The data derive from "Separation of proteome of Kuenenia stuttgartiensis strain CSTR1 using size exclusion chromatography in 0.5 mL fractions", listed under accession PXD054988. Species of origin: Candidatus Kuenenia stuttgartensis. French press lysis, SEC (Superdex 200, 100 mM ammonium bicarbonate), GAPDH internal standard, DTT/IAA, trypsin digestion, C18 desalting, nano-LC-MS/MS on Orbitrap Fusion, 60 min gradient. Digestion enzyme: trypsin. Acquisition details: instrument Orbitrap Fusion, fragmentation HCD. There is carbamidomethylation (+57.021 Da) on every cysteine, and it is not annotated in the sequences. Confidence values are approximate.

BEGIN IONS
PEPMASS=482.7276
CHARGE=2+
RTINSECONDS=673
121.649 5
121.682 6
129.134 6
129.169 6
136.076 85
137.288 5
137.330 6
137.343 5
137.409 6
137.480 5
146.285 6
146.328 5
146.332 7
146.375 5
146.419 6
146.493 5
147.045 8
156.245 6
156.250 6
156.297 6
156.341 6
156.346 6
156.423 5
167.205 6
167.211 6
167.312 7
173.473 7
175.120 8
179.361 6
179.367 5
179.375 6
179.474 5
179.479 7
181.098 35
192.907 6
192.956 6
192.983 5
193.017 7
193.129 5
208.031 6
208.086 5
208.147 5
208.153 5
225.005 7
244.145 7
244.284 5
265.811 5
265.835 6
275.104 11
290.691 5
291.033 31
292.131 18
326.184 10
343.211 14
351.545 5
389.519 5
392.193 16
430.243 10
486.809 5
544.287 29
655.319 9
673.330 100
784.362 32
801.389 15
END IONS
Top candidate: YQENSPAR (confidence 0.99)
PTMs: none | Elemental formula: C40H61N13O15 | Monoisotopic mass: 963.4410 Da | Matched intensity: 51% | Bond coverage: 6 of 7 | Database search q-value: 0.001 | Neutral mass: 963.441 Da | Peptide ends: one end was not made by the enzyme
Ions assigned: {"y6": 673.330, "imm(Y)": 136.076, "y7-NH3": 784.362, "y5": 544.287, "b2": 292.131, "y7-H2O^2": 392.193, "y7": 801.389, "y3": 343.211, "b2-NH3": 275.104, "y4": 430.243, "y3-NH3": 326.184, "y6-H2O": 655.319, "y1": 175.120}